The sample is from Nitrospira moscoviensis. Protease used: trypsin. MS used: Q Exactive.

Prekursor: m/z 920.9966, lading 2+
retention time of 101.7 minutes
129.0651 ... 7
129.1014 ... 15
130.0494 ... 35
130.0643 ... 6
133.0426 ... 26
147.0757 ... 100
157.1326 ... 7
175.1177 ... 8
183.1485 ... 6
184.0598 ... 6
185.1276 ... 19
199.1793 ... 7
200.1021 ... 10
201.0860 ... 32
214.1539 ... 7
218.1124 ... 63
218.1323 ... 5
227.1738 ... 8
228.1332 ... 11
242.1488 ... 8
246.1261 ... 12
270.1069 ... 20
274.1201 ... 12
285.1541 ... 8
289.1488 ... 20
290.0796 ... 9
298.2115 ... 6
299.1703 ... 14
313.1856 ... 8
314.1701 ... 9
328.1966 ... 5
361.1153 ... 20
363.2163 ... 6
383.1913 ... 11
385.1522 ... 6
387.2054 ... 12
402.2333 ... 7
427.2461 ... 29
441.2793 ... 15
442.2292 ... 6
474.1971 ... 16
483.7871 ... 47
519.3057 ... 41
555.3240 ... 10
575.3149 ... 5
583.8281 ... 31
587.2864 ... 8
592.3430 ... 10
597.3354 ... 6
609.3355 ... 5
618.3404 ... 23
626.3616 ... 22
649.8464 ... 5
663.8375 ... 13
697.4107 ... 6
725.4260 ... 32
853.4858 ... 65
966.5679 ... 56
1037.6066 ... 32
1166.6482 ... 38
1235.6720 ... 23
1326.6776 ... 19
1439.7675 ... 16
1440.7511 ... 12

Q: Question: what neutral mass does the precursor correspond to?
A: That works out to 1839.979 Da: (m/z − 1.00728) × 2.

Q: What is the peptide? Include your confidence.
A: KGAALNAVQIAEC[Carbamidomethyl]LIAAQ, 0.99

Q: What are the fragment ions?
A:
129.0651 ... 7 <y1-H2O>
129.1014 ... 15 <?>
130.0494 ... 35 <y1-NH3>
130.0643 ... 6 <?>
133.0426 ... 26 <imm. C(cam)>
147.0757 ... 100 <y1>
157.1326 ... 7 <int. AL-CO>
175.1177 ... 8 <?>
183.1485 ... 6 <?>
184.0598 ... 6 <?>
185.1276 ... 19 <int. AL>
199.1793 ... 7 <int. LI-CO>
200.1021 ... 10 <y2-H2O>
201.0860 ... 32 <y2-NH3>
214.1539 ... 7 <int. QI-CO>
218.1124 ... 63 <y2>
218.1323 ... 5 <?>
227.1738 ... 8 <int. LI>
228.1332 ... 11 <int. LN>
242.1488 ... 8 <int. QI>
246.1261 ... 12 <int. C[Carbamidomethyl]L-CO>
270.1069 ... 20 <?>
274.1201 ... 12 <int. C[Carbamidomethyl]L>
285.1541 ... 8 <int. NAV>
289.1488 ... 20 <y3>
290.0796 ... 9 <int. EC[Carbamidomethyl]>
298.2115 ... 6 <int. LIA>
299.1703 ... 14 <int. ALN>
313.1856 ... 8 <int. QIA>
314.1701 ... 9 <int. IAE>
328.1966 ... 5 <b4>
361.1153 ... 20 <int. AEC[Carbamidomethyl]>
363.2163 ... 6 <?>
383.1913 ... 11 <?>
385.1522 ... 6 <?>
387.2054 ... 12 <int. C[Carbamidomethyl]LI>
402.2333 ... 7 <y4>
427.2461 ... 29 <b9++>
441.2793 ... 15 <b5>
442.2292 ... 6 <int. QIAE>
474.1971 ... 16 <int. IAEC[Carbamidomethyl]>
483.7871 ... 47 <b10++>
519.3057 ... 41 <b11++>
555.3240 ... 10 <b6>
575.3149 ... 5 <b12-NH3++>
583.8281 ... 31 <b12++>
587.2864 ... 8 <?>
592.3430 ... 10 <?>
597.3354 ... 6 <?>
609.3355 ... 5 <b7-NH3>
618.3404 ... 23 <?>
626.3616 ... 22 <b7>
649.8464 ... 5 <?>
663.8375 ... 13 <b13++>
697.4107 ... 6 <?>
725.4260 ... 32 <b8>
853.4858 ... 65 <b9>
966.5679 ... 56 <b10>
1037.6066 ... 32 <b11>
1166.6482 ... 38 <b12>
1235.6720 ... 23 <?>
1326.6776 ... 19 <b13>
1439.7675 ... 16 <b14>
1440.7511 ... 12 <?>

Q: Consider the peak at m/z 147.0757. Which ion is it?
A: Peak m/z 147.0757 -> y1: the last residue (Q), charge 1+.

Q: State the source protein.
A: Aspartate-semialdehyde dehydrogenase (asd, A0A0K2G9M1), residues 324 to 341.

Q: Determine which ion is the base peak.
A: The peak at m/z 147.0757 is y1: the last residue (Q), charge 1+.

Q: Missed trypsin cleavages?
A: Missed cleavages: 1; C-terminal to K1.